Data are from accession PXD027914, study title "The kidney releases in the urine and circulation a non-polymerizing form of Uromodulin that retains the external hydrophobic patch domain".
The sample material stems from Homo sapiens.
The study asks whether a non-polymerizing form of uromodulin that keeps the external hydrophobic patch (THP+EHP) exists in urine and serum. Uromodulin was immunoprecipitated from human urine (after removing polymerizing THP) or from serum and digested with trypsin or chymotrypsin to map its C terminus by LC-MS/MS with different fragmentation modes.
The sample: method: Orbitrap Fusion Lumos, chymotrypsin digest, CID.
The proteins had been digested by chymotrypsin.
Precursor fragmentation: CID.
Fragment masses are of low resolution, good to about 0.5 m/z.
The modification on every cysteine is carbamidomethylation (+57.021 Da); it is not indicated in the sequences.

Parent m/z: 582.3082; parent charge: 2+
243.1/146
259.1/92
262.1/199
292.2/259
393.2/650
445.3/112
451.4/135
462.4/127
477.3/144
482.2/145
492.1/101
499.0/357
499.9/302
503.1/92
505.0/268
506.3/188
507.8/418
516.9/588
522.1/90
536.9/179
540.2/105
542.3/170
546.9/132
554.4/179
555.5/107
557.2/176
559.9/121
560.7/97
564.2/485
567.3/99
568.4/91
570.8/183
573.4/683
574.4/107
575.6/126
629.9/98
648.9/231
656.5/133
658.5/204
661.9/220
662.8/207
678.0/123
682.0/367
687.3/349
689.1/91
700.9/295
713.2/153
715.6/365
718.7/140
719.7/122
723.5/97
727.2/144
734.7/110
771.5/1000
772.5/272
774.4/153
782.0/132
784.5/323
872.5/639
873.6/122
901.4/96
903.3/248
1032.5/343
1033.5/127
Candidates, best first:
* LRESATITCL (low)
* TKNQVSLTCL (low)
Another sequence also explains some of the peaks.
Measured neutral mass: 1162.602 Da
Peak annotations, taking the likeliest candidate: 771.5 = b7, 573.4 = precursor-H2O^2, 393.2 = y3, 872.5 = b8, 516.9 = b9^2 or y9-H2O^2, 1032.5 = b9, 772.5 = b7 13C, 292.2 = y2, 658.5 = b6, 506.3 = y4, 873.6 = b8 13C